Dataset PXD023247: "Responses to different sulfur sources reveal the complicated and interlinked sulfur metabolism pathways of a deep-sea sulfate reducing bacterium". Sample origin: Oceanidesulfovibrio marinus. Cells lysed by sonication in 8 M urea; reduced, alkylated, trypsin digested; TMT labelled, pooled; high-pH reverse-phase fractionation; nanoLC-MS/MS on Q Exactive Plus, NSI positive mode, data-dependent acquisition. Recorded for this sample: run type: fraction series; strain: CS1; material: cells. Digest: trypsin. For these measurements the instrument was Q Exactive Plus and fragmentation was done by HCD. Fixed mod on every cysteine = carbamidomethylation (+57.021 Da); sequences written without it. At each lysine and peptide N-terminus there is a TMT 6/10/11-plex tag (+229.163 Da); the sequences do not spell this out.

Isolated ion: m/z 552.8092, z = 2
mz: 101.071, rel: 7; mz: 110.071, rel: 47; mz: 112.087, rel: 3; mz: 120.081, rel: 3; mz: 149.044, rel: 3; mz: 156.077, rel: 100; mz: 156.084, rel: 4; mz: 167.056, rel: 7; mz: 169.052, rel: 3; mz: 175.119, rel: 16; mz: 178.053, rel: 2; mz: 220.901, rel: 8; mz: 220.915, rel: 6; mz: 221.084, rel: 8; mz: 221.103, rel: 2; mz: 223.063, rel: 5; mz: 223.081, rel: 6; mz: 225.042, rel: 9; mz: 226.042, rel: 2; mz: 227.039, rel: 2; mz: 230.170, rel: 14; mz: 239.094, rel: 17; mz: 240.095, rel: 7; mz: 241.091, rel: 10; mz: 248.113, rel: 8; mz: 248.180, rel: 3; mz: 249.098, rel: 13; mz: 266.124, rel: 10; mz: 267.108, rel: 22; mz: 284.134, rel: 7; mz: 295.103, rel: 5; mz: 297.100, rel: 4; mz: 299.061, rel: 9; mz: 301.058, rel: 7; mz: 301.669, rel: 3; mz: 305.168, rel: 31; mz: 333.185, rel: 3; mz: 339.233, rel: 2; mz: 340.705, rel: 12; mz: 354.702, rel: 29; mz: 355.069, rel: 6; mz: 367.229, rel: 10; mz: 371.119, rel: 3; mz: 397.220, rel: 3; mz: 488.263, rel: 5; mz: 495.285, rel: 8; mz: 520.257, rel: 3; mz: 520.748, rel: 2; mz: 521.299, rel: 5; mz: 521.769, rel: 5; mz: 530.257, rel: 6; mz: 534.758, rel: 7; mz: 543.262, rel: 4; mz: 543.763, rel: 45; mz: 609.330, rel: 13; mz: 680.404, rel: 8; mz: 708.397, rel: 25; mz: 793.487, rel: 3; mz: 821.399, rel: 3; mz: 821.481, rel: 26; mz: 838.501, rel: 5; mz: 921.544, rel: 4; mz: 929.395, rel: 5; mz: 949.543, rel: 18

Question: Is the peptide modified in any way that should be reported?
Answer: No.

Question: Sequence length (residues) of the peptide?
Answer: Residues: 7.

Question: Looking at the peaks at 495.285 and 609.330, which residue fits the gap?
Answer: The interval measures 114.045 and matches asparagine (N), residue mass 114.043.

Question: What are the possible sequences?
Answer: HQNVLQH
Conf.: 99%

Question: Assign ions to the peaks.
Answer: y1 at 156.077; y2 at 284.134; y3 at 397.220; b1 at 367.229; b2 at 495.285; b3 at 609.330; b4 at 708.397; b4++ at 354.702; b5 at 821.481; b6 at 949.543; y2-H2O at 266.124; y2-NH3 at 267.108; a1 at 339.233; a4 at 680.404; a5 at 793.487; a6 at 921.544; immonium Q at 101.071; immonium H at 110.071; intact tag at 230.170

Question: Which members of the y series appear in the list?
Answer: y1, y2 and y3.

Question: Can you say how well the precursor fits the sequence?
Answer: Compared with the calculated m/z (552.8092), the error amounts to 0.0 ppm.

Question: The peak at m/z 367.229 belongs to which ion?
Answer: mz=367.229; ion=b1; description=the first residue (H), charge 1+